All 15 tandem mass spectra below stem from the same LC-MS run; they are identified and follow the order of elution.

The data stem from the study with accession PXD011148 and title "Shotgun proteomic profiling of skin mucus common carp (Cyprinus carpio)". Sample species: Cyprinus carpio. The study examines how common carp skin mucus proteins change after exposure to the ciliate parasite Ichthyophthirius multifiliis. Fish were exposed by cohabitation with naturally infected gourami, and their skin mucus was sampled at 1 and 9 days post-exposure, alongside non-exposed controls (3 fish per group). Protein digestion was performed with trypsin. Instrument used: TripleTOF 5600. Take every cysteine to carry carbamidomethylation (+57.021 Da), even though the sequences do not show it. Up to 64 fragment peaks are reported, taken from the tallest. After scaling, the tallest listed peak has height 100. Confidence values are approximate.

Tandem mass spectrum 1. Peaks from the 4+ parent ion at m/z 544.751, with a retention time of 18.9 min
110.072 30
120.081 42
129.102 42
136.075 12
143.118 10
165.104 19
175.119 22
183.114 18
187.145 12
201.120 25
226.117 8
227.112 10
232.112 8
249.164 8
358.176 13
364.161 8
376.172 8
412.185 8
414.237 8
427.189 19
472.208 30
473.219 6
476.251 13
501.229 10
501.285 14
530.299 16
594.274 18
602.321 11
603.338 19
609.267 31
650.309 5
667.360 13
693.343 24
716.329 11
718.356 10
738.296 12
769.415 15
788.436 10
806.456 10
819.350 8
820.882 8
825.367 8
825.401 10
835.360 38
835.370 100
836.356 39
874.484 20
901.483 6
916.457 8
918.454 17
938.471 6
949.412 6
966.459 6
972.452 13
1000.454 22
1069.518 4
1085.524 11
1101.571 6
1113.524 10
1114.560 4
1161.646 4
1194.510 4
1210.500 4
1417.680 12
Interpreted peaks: imm. H (110.07), imm. F (120.08), y1 (175.12), a2 (201.12), b3-H2O (358.18), internal-PEH (364.16), y3 (472.21), b9-NH3++ (473.22), y4 (609.27), y5 (738.30), y14++ (820.88), y6 (835.36), y6 isotope (836.36), y8 (1085.52)
Peptide: EVFCVGGRGEHIPEHHCR - 0.90
Explained intensity: 32% | Precursor neutral mass: 2174.975 Da

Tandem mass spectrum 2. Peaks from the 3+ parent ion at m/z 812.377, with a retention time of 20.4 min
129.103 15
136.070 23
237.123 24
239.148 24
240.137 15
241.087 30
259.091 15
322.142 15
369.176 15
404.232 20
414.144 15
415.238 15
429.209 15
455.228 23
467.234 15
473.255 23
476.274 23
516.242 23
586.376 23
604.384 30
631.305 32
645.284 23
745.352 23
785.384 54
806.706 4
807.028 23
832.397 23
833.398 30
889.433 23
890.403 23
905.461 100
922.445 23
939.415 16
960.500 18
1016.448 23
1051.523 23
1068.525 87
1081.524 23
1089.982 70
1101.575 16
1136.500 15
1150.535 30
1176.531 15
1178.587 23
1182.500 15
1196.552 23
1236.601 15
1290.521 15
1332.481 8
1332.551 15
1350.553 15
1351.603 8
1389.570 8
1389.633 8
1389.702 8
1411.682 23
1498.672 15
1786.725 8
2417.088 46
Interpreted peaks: y1-H2O (129.10), b2-H2O (239.15), b2-NH3 (240.14), internal-EE (259.09), b3 (404.23), b4-NH3 (516.24), y5-H2O (586.38), y5 (604.38), b5-NH3 (645.28), b6-CH4SO (745.35), prec-NH3+++ (806.71), y8 (905.46), y18++ (1016.45), y9-NH3 (1051.52), y9 (1068.53), y19++ (1089.98), b20-NH3++ (1136.50), y10-H2O (1178.59), b10 (1182.50), y11-NH3 (1236.60), b12-NH3 (1350.55), y13 (1411.68)
Peptide: QKFEEM(ox)QSSAGQYGEDLRSTK - 0.90
Explained intensity: 46% | Precursor neutral mass: 2434.109 Da

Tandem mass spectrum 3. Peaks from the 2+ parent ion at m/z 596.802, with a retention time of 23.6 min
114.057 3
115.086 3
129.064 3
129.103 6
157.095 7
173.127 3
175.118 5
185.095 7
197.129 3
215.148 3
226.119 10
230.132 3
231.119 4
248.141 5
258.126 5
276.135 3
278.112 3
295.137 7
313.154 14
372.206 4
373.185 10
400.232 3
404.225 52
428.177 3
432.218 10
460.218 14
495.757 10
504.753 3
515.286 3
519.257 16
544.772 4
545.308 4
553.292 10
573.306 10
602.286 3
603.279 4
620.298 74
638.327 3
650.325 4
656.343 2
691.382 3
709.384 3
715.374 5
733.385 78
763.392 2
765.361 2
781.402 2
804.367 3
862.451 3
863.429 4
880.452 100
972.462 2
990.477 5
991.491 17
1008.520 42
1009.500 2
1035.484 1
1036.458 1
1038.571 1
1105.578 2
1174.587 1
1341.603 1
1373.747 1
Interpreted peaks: a2 (157.10), y1 (175.12), b2 (185.10), internal-PQ (226.12), internal-QF-CO (248.14), internal-QF (276.14), b3-H2O (295.14), b3 (313.15), internal-PQF (373.19), y4 (404.23), y8-NH3++ (432.22), b4 (460.22), y9-H2O++ (495.76), y9++ (504.75), y5 (519.26), y10-NH3++ (544.77), a5 (545.31), y10++ (553.29), b5 (573.31), y6-H2O (602.29), y6-NH3 (603.28), y6 (620.30), b6-H2O (656.34), y7-H2O (715.37), y7 (733.39), y8-H2O (862.45), y8-NH3 (863.43), y8 (880.45), y9-NH3 (991.49), y9 (1008.52), y10 (1105.58)
Peptide: SPQFITDGATR - 0.99
Explained intensity: 85% | Precursor neutral mass: 1191.589 Da

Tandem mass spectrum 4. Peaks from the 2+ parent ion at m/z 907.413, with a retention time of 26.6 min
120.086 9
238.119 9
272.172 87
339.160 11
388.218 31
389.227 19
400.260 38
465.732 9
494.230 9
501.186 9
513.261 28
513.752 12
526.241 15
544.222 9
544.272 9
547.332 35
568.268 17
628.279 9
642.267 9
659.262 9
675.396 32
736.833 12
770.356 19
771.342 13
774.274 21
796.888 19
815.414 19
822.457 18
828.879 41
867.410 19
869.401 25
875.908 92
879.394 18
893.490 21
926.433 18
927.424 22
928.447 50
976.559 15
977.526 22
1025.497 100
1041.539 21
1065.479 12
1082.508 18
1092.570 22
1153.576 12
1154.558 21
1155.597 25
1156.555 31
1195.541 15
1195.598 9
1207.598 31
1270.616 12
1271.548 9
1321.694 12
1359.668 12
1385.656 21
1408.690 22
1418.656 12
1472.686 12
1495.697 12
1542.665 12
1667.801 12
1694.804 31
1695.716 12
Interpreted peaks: b3-H2O (238.12), y2 (272.17), y3 (400.26), y4 (547.33), b7 (659.26), y5 (675.40), y13-NH3++ (771.34), y6 (822.46), y7 (893.49), b14 (1542.67), y15-NH3 (1695.72)
Peptide: TGPSSNDDM(ox)AFQFKPR - 0.90
Explained intensity: 21% | Precursor neutral mass: 1812.811 Da

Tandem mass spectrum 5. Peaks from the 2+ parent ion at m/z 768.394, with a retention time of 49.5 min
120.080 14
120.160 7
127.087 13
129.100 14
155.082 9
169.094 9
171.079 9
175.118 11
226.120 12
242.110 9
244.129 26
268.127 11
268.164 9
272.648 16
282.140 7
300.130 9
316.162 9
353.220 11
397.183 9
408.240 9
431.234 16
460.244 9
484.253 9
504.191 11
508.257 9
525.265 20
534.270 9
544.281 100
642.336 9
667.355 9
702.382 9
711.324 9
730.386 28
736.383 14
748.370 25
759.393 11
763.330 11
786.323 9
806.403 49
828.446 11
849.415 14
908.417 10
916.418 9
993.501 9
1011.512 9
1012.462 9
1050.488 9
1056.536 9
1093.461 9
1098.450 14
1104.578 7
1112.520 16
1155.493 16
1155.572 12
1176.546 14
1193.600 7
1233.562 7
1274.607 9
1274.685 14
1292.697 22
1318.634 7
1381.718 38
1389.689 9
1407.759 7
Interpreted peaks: a2 (127.09), b2 (155.08), y2-H2O (226.12), y2 (244.13), y5 (525.27), b7 (730.39), prec-H2O++ (759.39), y8 (806.40), b10-H2O (993.50), b10 (1011.51), y10 (1056.54), y13 (1381.72), b14 (1389.69)
Peptide: GPPDLIHPPSPPSPQ - 0.90
Explained intensity: 27% | Precursor neutral mass: 1534.773 Da

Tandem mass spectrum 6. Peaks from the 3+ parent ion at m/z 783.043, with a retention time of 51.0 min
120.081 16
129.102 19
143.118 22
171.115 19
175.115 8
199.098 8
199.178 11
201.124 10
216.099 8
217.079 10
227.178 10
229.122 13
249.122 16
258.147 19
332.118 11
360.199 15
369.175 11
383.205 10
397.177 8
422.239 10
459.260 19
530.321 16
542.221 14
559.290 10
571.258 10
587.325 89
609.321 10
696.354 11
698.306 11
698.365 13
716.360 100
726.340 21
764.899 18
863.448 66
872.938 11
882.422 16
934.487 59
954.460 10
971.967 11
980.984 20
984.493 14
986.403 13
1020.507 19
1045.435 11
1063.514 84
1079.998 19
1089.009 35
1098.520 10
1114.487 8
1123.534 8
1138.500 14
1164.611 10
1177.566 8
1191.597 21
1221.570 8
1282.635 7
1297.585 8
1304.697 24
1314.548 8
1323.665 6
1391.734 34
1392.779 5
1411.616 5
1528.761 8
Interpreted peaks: imm. F (120.08), a2 (143.12), b2 (171.12), internal-LS (201.12), b3 (258.15), y3 (360.20), b4-H2O (369.18), y4 (459.26), y6 (587.33), y13++ (696.35), y7-H2O (698.37), y7 (716.36), y20+++ (726.34), y14++ (764.90), y8 (863.45), y16++ (872.94), y9 (934.49), y18-H2O++ (971.97), y18++ (980.98), y10 (1063.51), y20-H2O++ (1080.00), y20++ (1089.01), b11-H2O (1138.50), y11 (1191.60), y12 (1304.70), y13 (1391.73), y14 (1528.76)
Peptide: GLSEDTTDHSLKEAFEGAVNAR - 0.99
Explained intensity: 67% | Precursor neutral mass: 2346.107 Da

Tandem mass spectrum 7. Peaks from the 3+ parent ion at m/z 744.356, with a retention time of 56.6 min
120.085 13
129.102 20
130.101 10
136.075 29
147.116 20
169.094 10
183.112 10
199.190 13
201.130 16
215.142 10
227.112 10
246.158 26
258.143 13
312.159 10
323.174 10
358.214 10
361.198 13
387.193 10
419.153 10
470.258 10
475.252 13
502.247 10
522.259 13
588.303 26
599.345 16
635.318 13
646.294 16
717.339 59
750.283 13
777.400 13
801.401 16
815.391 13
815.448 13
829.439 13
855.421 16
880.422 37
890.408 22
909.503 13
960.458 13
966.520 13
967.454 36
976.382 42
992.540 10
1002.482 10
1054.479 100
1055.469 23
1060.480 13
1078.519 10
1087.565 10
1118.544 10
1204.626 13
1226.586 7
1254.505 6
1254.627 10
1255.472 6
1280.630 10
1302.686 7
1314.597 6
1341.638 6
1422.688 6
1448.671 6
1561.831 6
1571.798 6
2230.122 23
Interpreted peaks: imm. Y (136.08), y2 (246.16), y5 (588.30), b7-NH3 (646.29), b8-NH3 (717.34), y7 (880.42), b11-NH3 (960.46), y8 (967.45), y19++ (1002.48), y9 (1054.48), b12 (1078.52), y11 (1254.63), y12 (1341.64), y13-H2O (1422.69)
Peptide: GGISAYNAGVSTVSSYENIDAR - 0.90
Explained intensity: 38% | Precursor neutral mass: 2230.046 Da

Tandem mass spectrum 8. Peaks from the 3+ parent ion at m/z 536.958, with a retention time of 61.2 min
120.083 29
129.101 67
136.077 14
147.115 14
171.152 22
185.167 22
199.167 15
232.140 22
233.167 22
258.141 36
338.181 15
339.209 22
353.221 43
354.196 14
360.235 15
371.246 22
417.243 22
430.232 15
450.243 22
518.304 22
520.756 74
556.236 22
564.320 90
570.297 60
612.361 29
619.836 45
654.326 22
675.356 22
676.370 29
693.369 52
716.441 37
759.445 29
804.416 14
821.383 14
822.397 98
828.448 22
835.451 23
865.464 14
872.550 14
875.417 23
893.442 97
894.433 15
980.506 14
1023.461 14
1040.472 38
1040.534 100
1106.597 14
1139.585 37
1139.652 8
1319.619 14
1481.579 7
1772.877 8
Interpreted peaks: imm. F (120.08), y2 (232.14), b2 (258.14), y6-H2O++ (338.18), b3-H2O (353.22), b3-NH3 (354.20), y3 (360.24), b8-NH3++ (450.24), y9++ (520.76), y5 (564.32), y10++ (570.30), y11++ (619.84), y6-H2O (675.36), y12++ (676.37), y6 (693.37), b6 (716.44), y7-H2O (804.42), y7 (822.40), y8 (893.44), y9 (1040.53), y10 (1139.59)
Peptide: (ac)-SKIVVFAEEGFKGR - 0.90
Explained intensity: 60% | Precursor neutral mass: 1607.852 Da

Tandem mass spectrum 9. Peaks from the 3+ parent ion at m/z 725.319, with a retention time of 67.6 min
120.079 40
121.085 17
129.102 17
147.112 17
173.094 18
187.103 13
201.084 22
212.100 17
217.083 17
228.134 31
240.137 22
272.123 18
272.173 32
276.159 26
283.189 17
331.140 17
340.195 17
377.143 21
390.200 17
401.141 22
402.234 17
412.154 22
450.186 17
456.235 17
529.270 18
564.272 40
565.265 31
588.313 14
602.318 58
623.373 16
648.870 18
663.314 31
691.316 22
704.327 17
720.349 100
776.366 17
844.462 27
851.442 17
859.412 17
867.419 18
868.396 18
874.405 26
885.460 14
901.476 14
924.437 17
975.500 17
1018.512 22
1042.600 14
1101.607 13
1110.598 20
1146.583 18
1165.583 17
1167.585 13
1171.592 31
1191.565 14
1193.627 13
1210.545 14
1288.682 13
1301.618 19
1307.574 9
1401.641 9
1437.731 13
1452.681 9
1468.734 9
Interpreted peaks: imm. F (120.08), y1-H2O (129.10), y1 (147.11), internal-LGG (228.13), y2 (276.16), b4 (377.14), y3 (390.20), y5 (564.27), y7 (720.35), y8 (867.42), y9 (924.44), y12 (1210.55), y14-NH3 (1307.57)
Peptide: GGFDMASALGGGDNGFGVSSNEK - 0.90
Explained intensity: 28% | Precursor neutral mass: 2172.935 Da

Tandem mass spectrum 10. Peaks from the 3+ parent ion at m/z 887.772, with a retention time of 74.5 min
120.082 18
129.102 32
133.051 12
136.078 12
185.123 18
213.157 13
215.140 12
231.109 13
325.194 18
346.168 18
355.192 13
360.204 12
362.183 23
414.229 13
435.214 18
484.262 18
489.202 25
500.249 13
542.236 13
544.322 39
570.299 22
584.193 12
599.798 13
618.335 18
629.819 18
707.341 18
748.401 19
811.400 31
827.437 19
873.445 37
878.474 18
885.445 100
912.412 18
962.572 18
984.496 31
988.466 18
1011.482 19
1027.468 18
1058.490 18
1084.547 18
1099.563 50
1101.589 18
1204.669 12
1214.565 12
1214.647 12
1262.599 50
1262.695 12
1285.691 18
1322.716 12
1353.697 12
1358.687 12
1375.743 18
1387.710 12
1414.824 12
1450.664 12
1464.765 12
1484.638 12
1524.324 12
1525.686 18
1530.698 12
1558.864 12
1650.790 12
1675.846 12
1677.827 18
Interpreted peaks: imm. F (120.08), imm. Y (136.08), y3 (360.20), b4 (414.23), y5 (544.32), y16-H2O++ (873.45), y8 (885.45), y9 (984.50), b9 (1011.48), y11 (1262.60), y15 (1650.79), b15 (1677.83)
Peptide: KVGEDMHTIGFAIYDVPDELAGQR - 0.90
Explained intensity: 29% | Precursor neutral mass: 2660.294 Da

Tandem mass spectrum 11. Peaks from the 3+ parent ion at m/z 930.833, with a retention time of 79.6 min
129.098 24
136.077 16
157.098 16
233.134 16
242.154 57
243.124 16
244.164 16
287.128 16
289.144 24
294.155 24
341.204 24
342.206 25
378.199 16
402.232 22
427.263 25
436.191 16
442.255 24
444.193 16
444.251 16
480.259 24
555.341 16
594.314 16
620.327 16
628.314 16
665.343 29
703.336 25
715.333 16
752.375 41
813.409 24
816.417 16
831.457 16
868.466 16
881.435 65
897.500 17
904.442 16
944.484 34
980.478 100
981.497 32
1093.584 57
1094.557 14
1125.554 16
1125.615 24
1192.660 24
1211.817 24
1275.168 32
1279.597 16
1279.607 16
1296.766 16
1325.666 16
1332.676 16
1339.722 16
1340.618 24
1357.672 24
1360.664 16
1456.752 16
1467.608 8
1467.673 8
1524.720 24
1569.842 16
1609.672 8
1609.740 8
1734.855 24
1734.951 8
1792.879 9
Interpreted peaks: b2 (242.15), y6-NH3++ (289.14), internal-LVE (342.21), y6 (594.31), y7 (665.34), y8 (752.38), y9 (881.44), b17-NH3++ (897.50), y10 (980.48), y11 (1093.58), y12 (1192.66), y25++ (1275.17), y14-H2O (1332.68), y18 (1734.95)
Peptide: LQVTNVLCKPLSSASVLVESATATSSK - 0.90
Explained intensity: 36% | Precursor neutral mass: 2789.477 Da

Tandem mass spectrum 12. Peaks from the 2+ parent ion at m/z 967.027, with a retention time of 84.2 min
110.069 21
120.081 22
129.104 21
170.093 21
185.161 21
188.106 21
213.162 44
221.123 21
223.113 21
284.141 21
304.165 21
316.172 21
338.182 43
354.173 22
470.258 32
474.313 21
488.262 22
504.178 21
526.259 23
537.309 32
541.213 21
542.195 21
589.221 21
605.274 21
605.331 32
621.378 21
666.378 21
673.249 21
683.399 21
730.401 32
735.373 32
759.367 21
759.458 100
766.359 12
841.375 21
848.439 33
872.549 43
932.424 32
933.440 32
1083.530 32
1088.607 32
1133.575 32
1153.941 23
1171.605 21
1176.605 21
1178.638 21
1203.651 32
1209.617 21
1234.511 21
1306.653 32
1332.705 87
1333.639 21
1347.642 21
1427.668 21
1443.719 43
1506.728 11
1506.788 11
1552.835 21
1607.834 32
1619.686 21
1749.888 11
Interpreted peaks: imm. F (120.08), y1-H2O (129.10), b2 (213.16), b6 (730.40), y7 (759.46), y8 (872.55), y10 (1088.61), y11 (1203.65), y12 (1332.71), y13-NH3 (1443.72), y14 (1607.83)
Peptide: VLIFQEDSEIPSTLLTK - 0.90
Explained intensity: 30% | Precursor neutral mass: 1932.039 Da

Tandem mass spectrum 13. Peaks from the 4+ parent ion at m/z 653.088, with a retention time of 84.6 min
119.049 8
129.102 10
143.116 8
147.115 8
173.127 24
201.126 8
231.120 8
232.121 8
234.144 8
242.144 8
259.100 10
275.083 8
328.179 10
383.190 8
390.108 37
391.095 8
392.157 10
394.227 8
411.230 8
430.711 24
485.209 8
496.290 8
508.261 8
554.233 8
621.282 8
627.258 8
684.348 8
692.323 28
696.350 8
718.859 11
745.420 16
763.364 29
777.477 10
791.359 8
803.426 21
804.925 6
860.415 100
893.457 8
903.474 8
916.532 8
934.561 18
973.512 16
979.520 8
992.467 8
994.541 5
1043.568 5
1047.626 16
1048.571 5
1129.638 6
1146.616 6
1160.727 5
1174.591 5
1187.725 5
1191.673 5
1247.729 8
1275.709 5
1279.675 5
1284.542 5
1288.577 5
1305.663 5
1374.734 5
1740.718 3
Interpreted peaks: y1-H2O (129.10), y1 (147.12), a2 (173.13), b2 (201.13), y2 (234.14), internal-CND (390.11), y9++ (430.71), y6 (621.28), y7 (692.32), y8 (763.36), y9 (860.42), y10 (973.51)
Peptide: SICNDILDVLDKHLIPAANSGESK - 0.90
Explained intensity: 43% | Precursor neutral mass: 2608.323 Da

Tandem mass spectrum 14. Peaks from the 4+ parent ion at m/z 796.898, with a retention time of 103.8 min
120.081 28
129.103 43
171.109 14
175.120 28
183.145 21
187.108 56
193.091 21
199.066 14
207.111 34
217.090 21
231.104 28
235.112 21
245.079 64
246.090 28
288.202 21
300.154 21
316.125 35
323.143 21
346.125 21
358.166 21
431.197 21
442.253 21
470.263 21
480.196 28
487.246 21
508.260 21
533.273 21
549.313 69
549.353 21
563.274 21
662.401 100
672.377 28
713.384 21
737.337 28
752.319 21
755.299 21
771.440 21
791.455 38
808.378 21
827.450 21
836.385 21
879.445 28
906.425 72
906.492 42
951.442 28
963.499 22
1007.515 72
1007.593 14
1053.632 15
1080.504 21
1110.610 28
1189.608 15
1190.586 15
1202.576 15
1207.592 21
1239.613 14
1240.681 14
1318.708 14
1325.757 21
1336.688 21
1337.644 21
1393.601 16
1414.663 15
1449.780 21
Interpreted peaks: imm. F (120.08), y1 (175.12), a2 (187.11), y2 (288.20), internal-TDE (346.13), internal-DEI (358.17), internal-AYMN (480.20), y4 (549.31), y5 (662.40), y6 (791.46), b23+++ (879.45), y8 (1007.52), y10-H2O (1189.61), y10-NH3 (1190.59), y11 (1336.69), y12 (1449.78)
Peptide: DVDEAYMNKVELEAKLESLTDEINFLR - 0.90
Explained intensity: 34% | Precursor neutral mass: 3183.563 Da

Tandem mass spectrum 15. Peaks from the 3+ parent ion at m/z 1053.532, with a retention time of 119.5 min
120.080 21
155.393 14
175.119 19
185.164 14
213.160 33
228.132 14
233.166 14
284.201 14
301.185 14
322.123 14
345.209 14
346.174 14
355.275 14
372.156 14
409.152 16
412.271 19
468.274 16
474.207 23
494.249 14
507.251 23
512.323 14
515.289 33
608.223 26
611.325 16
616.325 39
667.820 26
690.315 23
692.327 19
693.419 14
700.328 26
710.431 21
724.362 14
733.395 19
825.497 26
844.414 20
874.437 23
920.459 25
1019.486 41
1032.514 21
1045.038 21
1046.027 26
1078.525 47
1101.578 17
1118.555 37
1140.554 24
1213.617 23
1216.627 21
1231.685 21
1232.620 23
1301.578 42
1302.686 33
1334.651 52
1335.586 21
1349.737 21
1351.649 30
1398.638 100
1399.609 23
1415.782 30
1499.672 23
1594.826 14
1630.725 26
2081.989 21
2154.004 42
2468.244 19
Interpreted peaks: imm. F (120.08), y1 (175.12), b5 (515.29), b11++ (616.33), y6-CH4SO (733.40), b9 (1019.49), b10 (1118.56), y10 (1301.58), b12 (1302.69), y11 (1398.64), b13 (1415.78), y12 (1499.67), y13 (1630.73)
Peptide: ALKSDFEEVVLALLMTPPEYDAFEM(ox)KR - 0.90
Explained intensity: 30% | Precursor neutral mass: 3157.574 Da